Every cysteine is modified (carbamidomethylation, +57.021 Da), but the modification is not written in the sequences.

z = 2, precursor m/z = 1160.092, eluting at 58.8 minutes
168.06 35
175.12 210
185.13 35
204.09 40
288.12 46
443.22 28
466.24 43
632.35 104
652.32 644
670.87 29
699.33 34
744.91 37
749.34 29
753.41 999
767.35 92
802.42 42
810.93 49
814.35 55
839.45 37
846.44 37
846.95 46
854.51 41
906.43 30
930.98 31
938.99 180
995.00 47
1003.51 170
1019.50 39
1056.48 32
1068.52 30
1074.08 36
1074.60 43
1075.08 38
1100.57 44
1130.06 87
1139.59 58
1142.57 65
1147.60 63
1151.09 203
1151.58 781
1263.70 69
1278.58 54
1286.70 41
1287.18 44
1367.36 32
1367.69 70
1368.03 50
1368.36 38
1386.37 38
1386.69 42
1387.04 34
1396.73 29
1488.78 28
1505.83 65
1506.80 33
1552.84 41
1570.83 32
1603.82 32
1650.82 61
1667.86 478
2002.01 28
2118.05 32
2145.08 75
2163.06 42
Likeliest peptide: ALEEANADLEVKIRDWYQR
Confidence: 99%
Other contenders: none
Formula: C102H159N29O33
Monoisotopic mass: 2318.1655 Da
Explained intensity: 78%
Cleavages seen: 12 of 18
Peak labels: 175.12 -> y1, 466.24 -> y3, 652.32 -> y4, 767.35 -> y5, 1263.70 -> y9, 632.35 -> y9^2, 1505.83 -> y11, 753.41 -> y11^2, 810.93 -> y12^2, 846.44 -> y13^2, 938.99 -> y15^2, 1003.51 -> y16^2, 185.13 -> b2, 443.22 -> b4, 699.33 -> b7, 814.35 -> b8, 1056.48 -> b10, 1396.73 -> b13, 1552.84 -> b14, 1667.86 -> b15, 749.34 -> y5-H2O, 906.43 -> y6-NH3, 1019.50 -> y7-NH3, 1147.60 -> y8-NH3, 744.91 -> y11-NH3^2, 1603.82 -> y12-NH3, 802.42 -> y12-NH3^2, 995.00 -> y16-NH3^2, 1650.82 -> b15-NH3, 1151.09 -> prec-H2O^2, 1151.58 -> prec-NH3^2, 846.95 -> y13^2 M+1

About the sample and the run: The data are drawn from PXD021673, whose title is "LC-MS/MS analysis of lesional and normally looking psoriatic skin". Origin (species): Homo sapiens. Sample details: material: healthy skin; clinical group: healthy volunteer. The protease here was trypsin. Acquisition details: instrument Q Exactive, fragmentation HCD.